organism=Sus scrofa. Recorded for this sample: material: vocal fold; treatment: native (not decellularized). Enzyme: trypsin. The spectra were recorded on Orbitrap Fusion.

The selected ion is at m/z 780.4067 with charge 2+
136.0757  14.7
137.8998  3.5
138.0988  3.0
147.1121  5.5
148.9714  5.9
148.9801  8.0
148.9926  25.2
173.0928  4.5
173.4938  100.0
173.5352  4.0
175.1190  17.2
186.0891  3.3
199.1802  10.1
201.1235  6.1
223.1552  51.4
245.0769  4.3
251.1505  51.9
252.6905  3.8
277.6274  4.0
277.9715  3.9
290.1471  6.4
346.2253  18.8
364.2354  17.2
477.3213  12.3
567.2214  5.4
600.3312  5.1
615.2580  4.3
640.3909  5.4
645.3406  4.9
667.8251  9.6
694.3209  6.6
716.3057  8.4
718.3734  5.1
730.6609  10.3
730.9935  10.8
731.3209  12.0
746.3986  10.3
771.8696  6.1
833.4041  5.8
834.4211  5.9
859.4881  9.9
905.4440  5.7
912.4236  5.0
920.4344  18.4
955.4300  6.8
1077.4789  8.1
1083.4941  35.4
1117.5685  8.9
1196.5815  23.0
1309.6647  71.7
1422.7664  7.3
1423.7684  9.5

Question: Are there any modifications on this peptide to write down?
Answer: No, none.

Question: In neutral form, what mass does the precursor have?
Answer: Multiplying (m/z − 1.00728) by 2 gives a neutral mass of 1558.799 Da.

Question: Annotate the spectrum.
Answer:
* 175.1190 = y1 +R
* 290.1471 = y2 +D
* 718.3734 = y6
* 833.4041 = y7 +D
* 920.4344 = y8 +S
* 1083.4941 = y9 +Y
* 1196.5815 = y10 +I
* 1309.6647 = y11 +L
* 1422.7664 = y12 +I
* 251.1505 = b2 +HI
* 364.2354 = b3 +L
* 477.3213 = b4 +I
* 640.3909 = b5 +Y
* 346.2253 = b3-H2O
* 223.1552 = a2
* 201.1235 = int(SL)
* 245.0769 = int(ED)
* 136.0757 = Y immonium
* 1423.7684 = y12 13C

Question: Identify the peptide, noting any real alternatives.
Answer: HILIYSDVSLEDR - 99%

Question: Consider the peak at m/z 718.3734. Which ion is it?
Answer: The signal at m/z 718.3734 corresponds to y6, namely the last 6 residues (VSLEDR), charge 1+.

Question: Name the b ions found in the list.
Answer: b2, b3, b4 and b5.

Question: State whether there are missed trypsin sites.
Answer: Missed sites: 0.